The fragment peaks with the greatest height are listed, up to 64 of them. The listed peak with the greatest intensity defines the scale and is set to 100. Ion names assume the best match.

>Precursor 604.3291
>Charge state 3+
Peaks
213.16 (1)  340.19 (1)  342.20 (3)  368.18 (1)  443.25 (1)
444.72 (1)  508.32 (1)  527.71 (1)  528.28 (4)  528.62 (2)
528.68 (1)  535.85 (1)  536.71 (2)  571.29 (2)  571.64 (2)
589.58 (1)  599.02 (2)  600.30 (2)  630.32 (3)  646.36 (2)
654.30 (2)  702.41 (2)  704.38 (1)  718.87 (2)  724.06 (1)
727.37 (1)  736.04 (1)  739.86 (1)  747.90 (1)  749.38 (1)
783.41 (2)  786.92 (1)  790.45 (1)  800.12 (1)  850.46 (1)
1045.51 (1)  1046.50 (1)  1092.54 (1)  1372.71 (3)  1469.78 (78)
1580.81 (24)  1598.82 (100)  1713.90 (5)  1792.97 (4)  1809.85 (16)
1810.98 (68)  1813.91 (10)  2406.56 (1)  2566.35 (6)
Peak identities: 646.36 is y5 | 783.41 is y6 +H | 1045.51 is y8 +DF | 630.32 is y9²⁺ +K(hib) | 1372.71 is y10 +L | 1469.78 is y11 +P | 1598.82 is y12 +E | 213.16 is b2 +VI | 342.20 is b3 +E | 1580.81 is y12-H2O | 1810.98 is precursor | 443.25 is int LK(hib)D
Proposed peptide: VIEPLK(hib)DFHKDEVR
Reliability: 90%
Other candidates: n/a
PTMs: hydroxyisobutyrylation on K6; Molecular formula: C82H131N21O25; Cleavages seen: 7 of 13; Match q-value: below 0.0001; Protein match: GMP synthase [glutamine-hydrolyzing] (Gmps, Q3THK7); Organism: Mus musculus; Measured neutral mass: 1809.965 Da; Residues the ladder does not order: V1-I2, D7-F8, K10-R14

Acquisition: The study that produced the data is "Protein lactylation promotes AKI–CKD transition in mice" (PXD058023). The sample was sourced from Mus musculus. Conditions of this sample: material: kidney. Digest: trypsin. Acquisition was done on timsTOF Pro. Note that fragments of known charge are reported as if singly charged.